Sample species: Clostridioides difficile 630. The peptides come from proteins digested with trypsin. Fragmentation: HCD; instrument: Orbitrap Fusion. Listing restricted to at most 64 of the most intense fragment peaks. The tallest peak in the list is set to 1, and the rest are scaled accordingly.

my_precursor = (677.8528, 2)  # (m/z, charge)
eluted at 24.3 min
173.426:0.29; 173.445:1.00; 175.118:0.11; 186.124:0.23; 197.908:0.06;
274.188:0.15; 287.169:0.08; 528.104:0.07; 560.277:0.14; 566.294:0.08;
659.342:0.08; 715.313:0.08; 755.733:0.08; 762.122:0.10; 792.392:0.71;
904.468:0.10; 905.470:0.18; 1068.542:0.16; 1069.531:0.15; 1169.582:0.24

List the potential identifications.
GKTYLPEYEVR
ID confidence: very high
Lower-ranked matches: nothing close

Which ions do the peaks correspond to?
175.118 y1+, 274.188 y2+, 566.294 y4+, 792.392 y6+, 905.470 y7+, 1068.542 y8+, 1169.582 y9+, 186.124 b2+, 287.169 b3+

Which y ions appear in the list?
y1, y2, y4, y6, y7, y8 and y9.

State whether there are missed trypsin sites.
The missed-cleavage count is 1, with no cut after K2.